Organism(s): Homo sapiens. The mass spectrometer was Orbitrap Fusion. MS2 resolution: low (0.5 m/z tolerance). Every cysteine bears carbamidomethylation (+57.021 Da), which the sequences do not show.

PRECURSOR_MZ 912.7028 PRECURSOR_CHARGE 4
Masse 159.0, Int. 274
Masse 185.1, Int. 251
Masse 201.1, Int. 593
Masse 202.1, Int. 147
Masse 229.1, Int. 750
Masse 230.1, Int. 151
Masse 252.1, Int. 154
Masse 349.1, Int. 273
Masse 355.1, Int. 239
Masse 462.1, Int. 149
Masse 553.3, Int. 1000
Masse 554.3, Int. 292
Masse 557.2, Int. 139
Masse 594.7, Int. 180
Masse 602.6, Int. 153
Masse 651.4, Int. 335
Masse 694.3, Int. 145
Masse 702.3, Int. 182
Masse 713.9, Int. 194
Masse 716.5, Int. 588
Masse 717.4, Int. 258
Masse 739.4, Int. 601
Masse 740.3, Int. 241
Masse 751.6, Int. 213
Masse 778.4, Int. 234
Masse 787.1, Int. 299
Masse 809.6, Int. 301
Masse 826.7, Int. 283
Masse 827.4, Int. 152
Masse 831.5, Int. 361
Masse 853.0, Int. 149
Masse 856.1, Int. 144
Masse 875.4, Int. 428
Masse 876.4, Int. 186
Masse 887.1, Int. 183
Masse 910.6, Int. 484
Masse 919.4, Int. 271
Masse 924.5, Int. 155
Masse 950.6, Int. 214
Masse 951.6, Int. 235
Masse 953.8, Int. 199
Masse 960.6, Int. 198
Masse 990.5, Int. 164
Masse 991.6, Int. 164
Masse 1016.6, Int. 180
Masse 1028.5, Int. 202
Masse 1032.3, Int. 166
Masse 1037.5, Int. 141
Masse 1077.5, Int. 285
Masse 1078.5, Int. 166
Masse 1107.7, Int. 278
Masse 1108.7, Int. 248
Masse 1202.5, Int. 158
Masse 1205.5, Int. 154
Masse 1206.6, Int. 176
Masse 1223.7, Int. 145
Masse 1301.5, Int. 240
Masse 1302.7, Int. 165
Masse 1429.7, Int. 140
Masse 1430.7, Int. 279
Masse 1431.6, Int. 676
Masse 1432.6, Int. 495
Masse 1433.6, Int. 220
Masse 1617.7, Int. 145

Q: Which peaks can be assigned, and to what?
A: 159.0 is immonium W; 185.1 is y1; 201.1 is a2; 229.1 is b2; 355.1 is y3; 553.3 is y5; 554.3 is y5 isotope; 716.5 is y12++; 739.4 is y6; 740.3 is y6 isotope; 778.4 is y19+++; 809.6 is y13++; 875.4 is y7; 910.6 is y15++; 950.6 is b16++; 953.8 is y23+++; 990.5 is y8; 991.6 is y24+++; 1028.5 is y17++; 1037.5 is y25+++; 1077.5 is y9; 1078.5 is y9 isotope; 1107.7 is y27+++; 1202.5 is b10; 1205.5 is y10; 1223.7 is y20++; 1431.6 is y12; 1432.6 is y12 isotope; 1617.7 is y13

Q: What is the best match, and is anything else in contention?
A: {"DLVPNHLSYYLYNHVAMWPEQSDK[+8.0142]WPTAVR[+10.0083]": 0.99}